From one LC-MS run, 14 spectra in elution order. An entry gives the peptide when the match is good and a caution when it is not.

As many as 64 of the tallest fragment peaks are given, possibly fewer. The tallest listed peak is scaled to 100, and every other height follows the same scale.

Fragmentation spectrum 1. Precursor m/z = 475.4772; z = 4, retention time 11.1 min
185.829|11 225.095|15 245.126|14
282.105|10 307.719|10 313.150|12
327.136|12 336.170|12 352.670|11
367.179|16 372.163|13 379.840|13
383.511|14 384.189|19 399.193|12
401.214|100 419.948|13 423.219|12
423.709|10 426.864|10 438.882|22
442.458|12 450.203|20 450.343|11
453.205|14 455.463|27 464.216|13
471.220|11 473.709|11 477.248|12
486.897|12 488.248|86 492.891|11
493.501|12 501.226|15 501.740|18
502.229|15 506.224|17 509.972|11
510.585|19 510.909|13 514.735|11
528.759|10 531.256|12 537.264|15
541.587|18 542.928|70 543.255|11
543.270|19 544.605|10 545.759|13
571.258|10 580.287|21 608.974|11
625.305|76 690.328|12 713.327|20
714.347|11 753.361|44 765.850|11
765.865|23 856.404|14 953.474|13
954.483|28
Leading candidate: (+57.02)-NTPSQHSHSIQHSPER
Reliability: toss-up
Other possibilities: NTPSQHSH(+57.02)SIQHSPER (long shot); NTPSQH(+57.02)SHSIQHSPER (long shot)
The doubt is over which residue is modified.
Interpreted peaks under the best match: a2 (245.126); int PSQ (313.150); y3-NH3 (384.189); y3 (401.214); y11^3 (438.882); b12^3 (471.220); b8^2 (473.709); y8^2 (477.248); y4 (488.248); y13^3 (510.585); y9-NH3^2 (537.264); y14^3 (542.928); y10-H2O^2 (580.287); y5 (625.305); y12-NH3^2 (713.327); y6 (753.361); y8 (953.474)

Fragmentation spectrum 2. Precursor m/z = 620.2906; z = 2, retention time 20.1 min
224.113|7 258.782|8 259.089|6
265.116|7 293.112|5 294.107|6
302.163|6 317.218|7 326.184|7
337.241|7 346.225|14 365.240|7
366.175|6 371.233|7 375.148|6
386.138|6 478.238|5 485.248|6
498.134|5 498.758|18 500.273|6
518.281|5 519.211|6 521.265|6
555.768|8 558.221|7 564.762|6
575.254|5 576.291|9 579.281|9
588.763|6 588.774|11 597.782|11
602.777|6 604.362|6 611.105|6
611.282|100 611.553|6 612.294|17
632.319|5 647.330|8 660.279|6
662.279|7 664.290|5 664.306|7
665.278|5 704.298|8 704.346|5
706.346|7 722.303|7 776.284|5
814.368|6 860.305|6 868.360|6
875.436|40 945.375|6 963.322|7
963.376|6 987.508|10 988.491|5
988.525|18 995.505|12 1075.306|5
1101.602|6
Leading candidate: EDKYE(+57.02)EEIK
Reliability: toss-up
Other possibilities: EDK(+57.02)YEEEIK (long shot)
The doubt is over which residue is modified.
Interpreted peaks under the best match: y3-H2O (371.233); y4-H2O (500.273); y4 (518.281); b4-NH3 (519.211); y8^2 (555.768); precursor-H2O^2 (611.282); b5-H2O (704.298); y5 (704.346); b5 (722.303); y7 (995.505)

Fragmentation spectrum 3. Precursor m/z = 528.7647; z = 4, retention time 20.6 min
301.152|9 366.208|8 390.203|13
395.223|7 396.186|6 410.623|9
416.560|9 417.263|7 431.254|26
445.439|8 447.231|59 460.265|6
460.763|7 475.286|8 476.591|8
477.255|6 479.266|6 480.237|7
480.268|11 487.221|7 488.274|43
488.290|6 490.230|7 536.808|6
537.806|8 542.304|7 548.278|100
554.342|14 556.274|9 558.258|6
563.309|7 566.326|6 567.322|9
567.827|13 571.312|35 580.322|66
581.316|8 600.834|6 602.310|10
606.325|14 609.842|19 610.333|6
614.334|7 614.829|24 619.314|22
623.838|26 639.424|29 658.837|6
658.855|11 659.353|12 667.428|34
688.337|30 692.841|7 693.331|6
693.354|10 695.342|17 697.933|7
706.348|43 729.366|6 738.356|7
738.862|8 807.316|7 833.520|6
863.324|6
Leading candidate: RVLGQLH(+57.02)GGPSSC(+57.02)SATGTNR
Reliability: likely
Interpreted peaks: y6-H2O^2 (301.152); y3 (390.203); b7^2 (431.254); y4 (447.231); b9-H2O^2 (479.266); b9^2 (488.274); b10^2 (536.808); y5 (548.278); b5 (554.342); b11-H2O^2 (571.312); b11^2 (580.322); b12-H2O^2 (614.829); y6 (619.314); b12^2 (623.838); b6 (667.428); y7-H2O (688.337); b13-NH3^2 (695.342); y7 (706.348); b14-H2O^2 (738.356); b14-NH3^2 (738.862)

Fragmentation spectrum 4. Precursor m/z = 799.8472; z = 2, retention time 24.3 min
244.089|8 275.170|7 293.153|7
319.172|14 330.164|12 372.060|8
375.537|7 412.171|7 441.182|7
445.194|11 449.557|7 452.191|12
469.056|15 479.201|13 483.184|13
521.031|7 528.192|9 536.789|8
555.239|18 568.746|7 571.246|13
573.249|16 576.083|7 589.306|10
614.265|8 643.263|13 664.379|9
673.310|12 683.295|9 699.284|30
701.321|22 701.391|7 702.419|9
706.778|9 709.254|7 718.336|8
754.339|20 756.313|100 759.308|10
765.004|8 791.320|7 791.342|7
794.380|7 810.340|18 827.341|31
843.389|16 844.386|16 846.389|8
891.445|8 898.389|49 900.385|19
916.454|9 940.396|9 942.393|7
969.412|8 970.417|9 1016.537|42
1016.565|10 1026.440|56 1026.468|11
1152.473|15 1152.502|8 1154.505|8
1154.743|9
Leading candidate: SIEDQGAAAGGYC(+57.02)GSR
Reliability: near certain
Interpreted peaks: y3 (319.172); b3 (330.164); y9-NH3^2 (441.182); b4 (445.194); y4 (479.201); b5-H2O (555.239); y12-H2O^2 (568.746); b5 (573.249); a7 (673.310); b7-H2O (683.295); y6 (699.284); b7 (701.321); b8-H2O (754.339); y7 (756.313); precursor-NH3^2 (791.342); y8 (827.341); b9 (843.389); b9 13C (844.386); y9 (898.389); b11-NH3 (940.396); y10 (969.412); y10 13C (970.417); y11 (1026.440); y12 (1154.505)

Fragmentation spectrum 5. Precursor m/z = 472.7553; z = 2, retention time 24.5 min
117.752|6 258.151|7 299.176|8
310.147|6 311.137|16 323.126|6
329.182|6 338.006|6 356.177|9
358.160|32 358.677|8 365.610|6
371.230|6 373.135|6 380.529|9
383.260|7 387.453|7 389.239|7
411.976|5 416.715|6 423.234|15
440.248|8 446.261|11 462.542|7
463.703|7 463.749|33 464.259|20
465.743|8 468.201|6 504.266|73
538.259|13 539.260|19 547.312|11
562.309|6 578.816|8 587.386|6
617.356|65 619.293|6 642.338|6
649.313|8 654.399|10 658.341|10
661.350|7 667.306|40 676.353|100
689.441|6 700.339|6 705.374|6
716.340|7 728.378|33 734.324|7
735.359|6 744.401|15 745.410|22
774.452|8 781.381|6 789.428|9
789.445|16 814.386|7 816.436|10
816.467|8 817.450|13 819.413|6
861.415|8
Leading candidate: QAQIDELK
Reliability: near certain
Interpreted peaks: b3-H2O (310.147); b3-NH3 (311.137); int IDE (358.160); y3-H2O (371.230); y3 (389.239); b4-H2O (423.234); precursor-H2O^2 (463.749); y4 (504.266); b5-H2O (538.259); y5 (617.356); b6-H2O (667.306); y6-NH3 (728.378); y6 (745.410); b7-NH3 (781.381); y7 (816.436)

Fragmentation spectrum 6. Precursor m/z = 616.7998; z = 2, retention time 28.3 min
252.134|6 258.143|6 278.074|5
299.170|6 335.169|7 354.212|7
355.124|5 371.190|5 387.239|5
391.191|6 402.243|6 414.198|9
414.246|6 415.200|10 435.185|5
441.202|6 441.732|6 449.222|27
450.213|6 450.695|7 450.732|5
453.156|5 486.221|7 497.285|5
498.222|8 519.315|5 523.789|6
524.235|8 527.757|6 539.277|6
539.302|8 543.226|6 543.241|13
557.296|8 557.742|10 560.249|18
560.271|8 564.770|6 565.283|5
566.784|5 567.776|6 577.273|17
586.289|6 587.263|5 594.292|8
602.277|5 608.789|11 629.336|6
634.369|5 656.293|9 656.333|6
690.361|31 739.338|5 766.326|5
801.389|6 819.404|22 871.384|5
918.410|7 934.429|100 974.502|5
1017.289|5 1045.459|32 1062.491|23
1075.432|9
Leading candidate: unassigned

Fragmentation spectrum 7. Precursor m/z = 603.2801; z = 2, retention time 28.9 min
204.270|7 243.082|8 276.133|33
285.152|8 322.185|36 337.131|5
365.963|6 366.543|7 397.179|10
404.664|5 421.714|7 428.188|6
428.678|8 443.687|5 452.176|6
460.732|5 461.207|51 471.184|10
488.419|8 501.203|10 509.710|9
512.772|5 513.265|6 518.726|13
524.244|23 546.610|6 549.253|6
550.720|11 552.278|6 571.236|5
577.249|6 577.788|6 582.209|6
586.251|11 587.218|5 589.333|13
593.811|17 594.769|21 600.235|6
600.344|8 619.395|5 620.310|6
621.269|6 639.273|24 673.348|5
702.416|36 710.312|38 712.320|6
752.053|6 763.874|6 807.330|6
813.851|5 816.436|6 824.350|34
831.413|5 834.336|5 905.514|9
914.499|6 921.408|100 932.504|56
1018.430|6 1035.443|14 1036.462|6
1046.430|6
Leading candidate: GLNPNADSDFR
Reliability: near certain
Interpreted peaks: b3 (285.152); y2 (322.185); int NPNA (397.179); y8^2 (461.207); y9-NH3^2 (509.710); y4 (524.244); precursor-NH3^2 (594.769); y5-H2O (621.269); y5 (639.273); y6 (710.312); y7-NH3 (807.330); y7 (824.350); y8 (921.408); y9-NH3 (1018.430); y9 (1035.443)

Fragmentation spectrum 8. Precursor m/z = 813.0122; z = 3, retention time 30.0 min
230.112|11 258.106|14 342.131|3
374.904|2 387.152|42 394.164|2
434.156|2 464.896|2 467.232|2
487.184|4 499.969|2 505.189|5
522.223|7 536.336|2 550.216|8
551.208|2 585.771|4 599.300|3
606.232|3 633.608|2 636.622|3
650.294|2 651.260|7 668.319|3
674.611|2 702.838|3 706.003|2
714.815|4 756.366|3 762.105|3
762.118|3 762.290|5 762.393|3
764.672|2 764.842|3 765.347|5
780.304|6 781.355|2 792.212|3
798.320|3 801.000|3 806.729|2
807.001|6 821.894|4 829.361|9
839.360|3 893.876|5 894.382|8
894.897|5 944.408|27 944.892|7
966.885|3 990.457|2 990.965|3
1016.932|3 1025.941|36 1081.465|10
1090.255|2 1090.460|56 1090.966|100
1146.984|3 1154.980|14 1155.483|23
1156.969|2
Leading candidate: (+57.02)-AEEYTEETEEREESTTGFDK
Reliability: toss-up
Interpreted peaks: a2 (230.112); b2 (258.106); b3 (387.152); int EYT (394.164); a4 (522.223); b4 (550.216); b5 (651.260); y6 (668.319); b6-H2O (762.290); y13^2 (764.842); y13^2 13C (765.347); b6 (780.304); precursor-H2O^3 (807.001); y14^2 (829.361); y15^2 (893.876); y15^2 13C (894.382); y16^2 (944.408); y17-H2O^2 (1016.932); y17^2 (1025.941); y18-H2O^2 (1081.465); y18^2 (1090.460); y18^2 13C (1090.966); y19^2 (1154.980); y19^2 13C (1155.483)

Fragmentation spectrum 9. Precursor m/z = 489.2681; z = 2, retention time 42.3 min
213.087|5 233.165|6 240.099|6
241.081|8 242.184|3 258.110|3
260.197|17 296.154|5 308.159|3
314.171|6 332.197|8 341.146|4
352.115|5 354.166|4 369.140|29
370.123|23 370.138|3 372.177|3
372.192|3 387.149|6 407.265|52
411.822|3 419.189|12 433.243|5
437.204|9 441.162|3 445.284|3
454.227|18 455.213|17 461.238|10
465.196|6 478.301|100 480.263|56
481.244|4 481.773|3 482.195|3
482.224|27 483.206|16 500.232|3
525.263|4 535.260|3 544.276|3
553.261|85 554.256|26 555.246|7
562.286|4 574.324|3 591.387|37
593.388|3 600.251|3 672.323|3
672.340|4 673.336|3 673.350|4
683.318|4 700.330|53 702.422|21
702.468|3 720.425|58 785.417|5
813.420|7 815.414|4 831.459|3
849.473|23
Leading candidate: QEEIAFLK
Reliability: near certain
Interpreted peaks: b2-H2O (240.099); b2-NH3 (241.081); y2-H2O (242.184); b2 (258.110); y2 (260.197); int EIA (314.171); int IAF (332.197); int EEI-H2O (354.166); b3-H2O (369.140); b3-NH3 (370.123); int EEI (372.177); b3 (387.149); y3 (407.265); int IAFL (445.284); int EIAF (461.238); y4 (478.301); precursor-H2O^2 (480.263); b4-H2O (482.224); b4-NH3 (483.206); b4 (500.232); b5-H2O (553.261); y5 (591.387); b6-H2O (700.330); y6-H2O (702.422); y6 (720.425); b7-H2O (813.420); y7-H2O (831.459); y7 (849.473)

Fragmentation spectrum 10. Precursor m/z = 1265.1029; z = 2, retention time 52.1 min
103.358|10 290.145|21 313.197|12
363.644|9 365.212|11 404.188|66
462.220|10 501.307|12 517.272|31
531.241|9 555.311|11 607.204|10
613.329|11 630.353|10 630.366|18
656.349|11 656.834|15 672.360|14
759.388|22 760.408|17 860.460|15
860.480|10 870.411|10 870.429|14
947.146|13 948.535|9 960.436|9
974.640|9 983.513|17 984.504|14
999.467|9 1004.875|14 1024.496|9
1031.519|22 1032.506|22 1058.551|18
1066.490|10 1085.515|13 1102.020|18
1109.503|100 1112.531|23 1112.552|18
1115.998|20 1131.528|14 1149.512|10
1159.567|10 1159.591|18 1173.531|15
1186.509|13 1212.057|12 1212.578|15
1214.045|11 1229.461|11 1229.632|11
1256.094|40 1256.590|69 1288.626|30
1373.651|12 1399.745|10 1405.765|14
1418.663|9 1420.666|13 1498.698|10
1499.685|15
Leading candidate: (+57.02)-IAQLEEELEEEQGNTELINDR
Reliability: toss-up
Other possibilities: IAQLEEE(+57.02)LEEEQGNTELINDR (long shot); IAQLEE(+57.02)ELEEEQGNTELINDR (long shot)
The doubt is over which residue is modified.
Interpreted peaks under the best match: y2 (290.145); y3 (404.188); y4 (517.272); y5-NH3 (613.329); y5 (630.353); y6 (759.388); y7 (860.460); b7 (870.429); b8 (983.513); y9 (1031.519); b9 (1112.552); y10 (1159.567); precursor-H2O^2 (1256.094); precursor-NH3^2 (1256.590); y11 (1288.626); b12 (1498.698)

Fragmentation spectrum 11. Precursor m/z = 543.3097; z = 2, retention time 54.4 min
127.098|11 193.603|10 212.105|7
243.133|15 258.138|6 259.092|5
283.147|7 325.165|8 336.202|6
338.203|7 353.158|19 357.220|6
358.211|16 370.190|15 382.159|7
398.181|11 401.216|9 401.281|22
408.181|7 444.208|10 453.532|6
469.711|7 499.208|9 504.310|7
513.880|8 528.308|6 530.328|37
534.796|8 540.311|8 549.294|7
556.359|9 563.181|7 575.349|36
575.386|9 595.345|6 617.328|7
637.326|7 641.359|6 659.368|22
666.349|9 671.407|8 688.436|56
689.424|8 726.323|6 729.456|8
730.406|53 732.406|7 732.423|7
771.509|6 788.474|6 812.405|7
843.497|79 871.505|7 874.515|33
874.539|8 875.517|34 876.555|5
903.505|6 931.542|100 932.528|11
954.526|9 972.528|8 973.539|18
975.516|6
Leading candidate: LELAEELLR
Reliability: near certain
Interpreted peaks: b2 (243.133); b3-H2O (338.203); y3 (401.281); y4 (530.328); precursor-NH3^2 (534.796); y5-H2O (641.359); y5 (659.368); y6 (730.406); y7 (843.497); y8-H2O (954.526); y8 (972.528)

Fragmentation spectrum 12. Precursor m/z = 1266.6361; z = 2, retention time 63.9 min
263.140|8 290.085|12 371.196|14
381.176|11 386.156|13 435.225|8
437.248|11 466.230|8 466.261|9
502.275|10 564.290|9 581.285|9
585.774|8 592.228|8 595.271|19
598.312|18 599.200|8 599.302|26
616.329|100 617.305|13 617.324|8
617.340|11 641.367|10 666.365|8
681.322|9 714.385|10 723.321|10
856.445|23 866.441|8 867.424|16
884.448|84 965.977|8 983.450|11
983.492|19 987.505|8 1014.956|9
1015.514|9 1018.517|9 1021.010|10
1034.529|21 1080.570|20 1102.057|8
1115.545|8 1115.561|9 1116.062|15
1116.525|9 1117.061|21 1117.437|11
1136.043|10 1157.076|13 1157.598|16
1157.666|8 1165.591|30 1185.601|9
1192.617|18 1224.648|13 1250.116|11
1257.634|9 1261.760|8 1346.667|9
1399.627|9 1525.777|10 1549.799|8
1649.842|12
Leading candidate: ISTSLNPGNPVNNQIFLQEYVAN
Reliability: very likely
Interpreted peaks: int YV (263.140); b4-H2O (371.196); y4 (466.230); y5 (595.271); b6-H2O (598.312); b6-NH3 (599.302); b6 (616.329); y6 (723.321); b9-H2O (866.441); b9-NH3 (867.424); b9 (884.448); y8 (983.492); b11 (1080.570); precursor-H2O^2 (1257.634); b15 (1549.799)

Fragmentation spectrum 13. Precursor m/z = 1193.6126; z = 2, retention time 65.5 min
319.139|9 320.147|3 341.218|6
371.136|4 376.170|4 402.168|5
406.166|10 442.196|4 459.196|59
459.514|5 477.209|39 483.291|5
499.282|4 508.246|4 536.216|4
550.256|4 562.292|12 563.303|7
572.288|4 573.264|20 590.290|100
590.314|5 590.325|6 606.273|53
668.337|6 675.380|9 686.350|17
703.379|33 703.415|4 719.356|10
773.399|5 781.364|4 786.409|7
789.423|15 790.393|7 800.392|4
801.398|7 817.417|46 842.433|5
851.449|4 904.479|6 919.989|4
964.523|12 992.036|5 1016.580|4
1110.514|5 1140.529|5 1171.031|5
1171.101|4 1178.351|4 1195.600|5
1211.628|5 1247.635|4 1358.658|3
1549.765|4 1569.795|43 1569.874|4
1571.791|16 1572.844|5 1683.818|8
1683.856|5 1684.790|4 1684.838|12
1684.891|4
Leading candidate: (+57.02)-NFSAIINPPQAC(+57.02)ILAIGASEDK
Reliability: likely
Interpreted peaks: b2 (319.139); int IIN (341.218); b3 (406.166); b4-H2O (459.196); b4 (477.209); b5-H2O (572.288); b5-NH3 (573.264); b5 (590.290); y6 (606.273); a6 (675.380); b6-NH3 (686.350); b6 (703.379); y7 (719.356); a7 (789.423); y8 (790.393); b7-NH3 (800.392); b7 (817.417); y16^2 (842.433); y12 (1247.635); y13-NH3 (1358.658); y15 (1569.795); y16 (1683.818)

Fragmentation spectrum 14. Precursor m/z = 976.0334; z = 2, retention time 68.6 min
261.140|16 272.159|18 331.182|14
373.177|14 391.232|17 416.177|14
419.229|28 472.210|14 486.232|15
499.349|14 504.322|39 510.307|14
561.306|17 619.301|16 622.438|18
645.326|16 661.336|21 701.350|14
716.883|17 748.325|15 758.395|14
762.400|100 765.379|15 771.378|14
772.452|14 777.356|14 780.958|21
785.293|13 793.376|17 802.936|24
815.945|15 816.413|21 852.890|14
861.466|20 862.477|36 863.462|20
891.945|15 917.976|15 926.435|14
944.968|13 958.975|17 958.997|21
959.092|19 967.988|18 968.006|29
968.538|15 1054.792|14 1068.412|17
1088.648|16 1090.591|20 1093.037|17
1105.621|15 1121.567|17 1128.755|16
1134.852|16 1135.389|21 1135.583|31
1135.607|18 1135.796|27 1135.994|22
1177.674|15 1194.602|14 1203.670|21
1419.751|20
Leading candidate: FVTAIW(+31.99)NLLVTTGQEVK
Reliability: long shot
Interpreted peaks: a4 (391.232); b4 (419.229); y13-NH3^2 (758.395); y7 (762.400); y8 (861.466); b9 (1090.591); y12 (1419.751)

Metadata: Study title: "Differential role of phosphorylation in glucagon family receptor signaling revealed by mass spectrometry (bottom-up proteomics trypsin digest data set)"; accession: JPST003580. This one is from Homo sapiens. Sample details: strain: FreeStyle 293-F; material: cells; treatment: glucagon (1-29); dose: 1 µM; time: 10 min. Protease used: trypsin.